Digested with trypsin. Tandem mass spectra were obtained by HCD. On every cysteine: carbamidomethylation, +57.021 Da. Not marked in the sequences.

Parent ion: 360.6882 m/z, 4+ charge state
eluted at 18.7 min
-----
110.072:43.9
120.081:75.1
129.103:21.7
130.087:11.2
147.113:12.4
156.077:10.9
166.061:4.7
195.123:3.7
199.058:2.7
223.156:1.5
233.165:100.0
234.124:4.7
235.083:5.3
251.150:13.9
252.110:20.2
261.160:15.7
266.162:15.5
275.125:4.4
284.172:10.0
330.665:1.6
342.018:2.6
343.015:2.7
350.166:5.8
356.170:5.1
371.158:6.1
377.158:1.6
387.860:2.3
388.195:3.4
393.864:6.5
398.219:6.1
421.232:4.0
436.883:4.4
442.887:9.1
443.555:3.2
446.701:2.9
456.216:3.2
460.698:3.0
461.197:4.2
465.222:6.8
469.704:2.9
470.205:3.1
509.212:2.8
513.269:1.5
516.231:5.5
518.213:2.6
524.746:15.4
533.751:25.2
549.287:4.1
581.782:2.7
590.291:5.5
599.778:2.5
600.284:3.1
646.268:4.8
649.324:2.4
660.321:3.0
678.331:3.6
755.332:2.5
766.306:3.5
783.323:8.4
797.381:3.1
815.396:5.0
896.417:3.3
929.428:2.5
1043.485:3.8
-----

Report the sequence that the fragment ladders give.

The precursor's neutral mass is 1438.724 Da, given m/z 360.6882 and charge 4+.

The y series is read from the C-terminus and starts from water plus a proton (19.018):
y1 147.113: +128.095 = K
y2 284.172: +137.059 = H
y3 421.232: +137.060 = H
y4 549.287: +128.055 = Q
y5 678.331: +129.044 = E
y6 815.396: +137.065 = H
y7 929.428: +114.032 = N
From: last y ion; to: whole peptide (MH+); difference: 510.30 = an unassigned stretch

So far the sequence reads {510.30}NHEQHHK, with masses in place of the unread parts.

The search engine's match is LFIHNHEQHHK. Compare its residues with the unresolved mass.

510.30 = LFIH (calculated 510.295)
The peptide's calculated mass is 1438.722 Da.

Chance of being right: 99%
Annotation: 147.11 (y1) | 284.17 (y2) | 421.23 (y3) | 549.29 (y4) | 678.33 (y5) | 815.40 (y6) | 929.43 (y7) | 465.22 (y7++) | 533.75 (y8++) | 356.17 (y8+++) | 590.29 (y9++) | 393.86 (y9+++) | 442.89 (y10+++) | 261.16 (b2) | 129.10 (y1-H2O) | 130.09 (y1-NH3) | 266.16 (y2-H2O) | 660.32 (y5-H2O) | 330.67 (y5-H2O++) | 797.38 (y6-H2O) | 456.22 (y7-H2O++) | 524.75 (y8-H2O++) | 581.78 (y9-NH3++) | 233.17 (a2) | 223.16 (internal-IH-CO) | 251.15 (internal-IH) | 252.11 (internal-HN) | 275.13 (internal-HH) | 398.22 (internal-FIH) | 509.21 (internal-NHEQ) | 518.21 (internal-HNHE) | 110.07 (Imm-H) | 120.08 (Imm-F)